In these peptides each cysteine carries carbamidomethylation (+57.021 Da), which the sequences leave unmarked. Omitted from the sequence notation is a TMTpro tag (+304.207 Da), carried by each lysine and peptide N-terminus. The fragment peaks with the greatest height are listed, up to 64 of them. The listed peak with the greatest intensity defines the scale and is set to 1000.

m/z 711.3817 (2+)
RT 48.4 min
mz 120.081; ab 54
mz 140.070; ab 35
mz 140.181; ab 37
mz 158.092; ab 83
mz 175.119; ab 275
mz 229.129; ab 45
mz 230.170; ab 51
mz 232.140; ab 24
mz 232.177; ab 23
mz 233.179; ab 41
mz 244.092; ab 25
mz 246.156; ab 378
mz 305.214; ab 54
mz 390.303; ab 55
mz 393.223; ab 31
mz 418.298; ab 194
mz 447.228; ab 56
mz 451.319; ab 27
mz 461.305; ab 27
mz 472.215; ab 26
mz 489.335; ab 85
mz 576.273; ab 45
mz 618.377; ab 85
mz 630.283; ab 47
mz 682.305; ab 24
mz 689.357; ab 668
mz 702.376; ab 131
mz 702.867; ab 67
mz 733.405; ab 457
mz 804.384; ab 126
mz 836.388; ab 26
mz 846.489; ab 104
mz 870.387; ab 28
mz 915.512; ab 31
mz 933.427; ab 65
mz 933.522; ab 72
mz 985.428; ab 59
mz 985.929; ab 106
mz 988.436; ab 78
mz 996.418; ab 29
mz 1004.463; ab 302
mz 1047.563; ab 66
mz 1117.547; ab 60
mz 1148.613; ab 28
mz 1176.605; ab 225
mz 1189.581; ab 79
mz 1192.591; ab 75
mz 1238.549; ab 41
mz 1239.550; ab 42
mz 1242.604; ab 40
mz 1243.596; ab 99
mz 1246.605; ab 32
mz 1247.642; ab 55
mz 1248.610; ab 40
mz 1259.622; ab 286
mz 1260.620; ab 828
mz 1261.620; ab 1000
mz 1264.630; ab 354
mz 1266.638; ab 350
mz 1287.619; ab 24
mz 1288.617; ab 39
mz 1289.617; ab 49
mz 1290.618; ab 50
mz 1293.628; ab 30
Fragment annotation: 158.092 y(1)-NH3, 175.119 y(1), 229.129 y(2)-NH3, 244.092 int(NE), 246.156 y(2), 305.214 cleaved tag, 390.303 a(1), 418.298 b(1), 472.215 y(4)-NH3, 489.335 b(2), 576.273 y(5), 618.377 b(3), 689.357 y(6), 702.376 prec-H2O^2, 702.867 prec-NH3^2, 733.405 b(4), 804.384 y(7), 846.489 b(5), 915.512 b(6)-H2O, 933.427 y(8), 933.522 b(6), 1004.463 y(9), 1047.563 b(7), 1148.613 a(8), 1176.605 b(8), 1247.642 b(9)
Sequence: LAEDLSNEAR
Posterior probability: 0.99
PTMs: only the fixed ones | Molecular formula: C53[13C]7H101N15[15N]2O22 | Calculated mass: 1420.7483 Da | From protein: Magnesium transporter MRS2 homolog, mitochondrial (Mrs2, Q5NCE8) | Protein's organism: Mus musculus | Precursor neutral mass: 1420.749 Da | Stretches of unproven order: none

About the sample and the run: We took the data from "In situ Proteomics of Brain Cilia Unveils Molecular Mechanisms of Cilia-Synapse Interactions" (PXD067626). Organism of origin: Mus musculus. Experimental condition: extract: streptavidin-enriched biotinylated proteins; fraction: fraction 1. Digestion: trypsin. The method of fragmentation was HCD.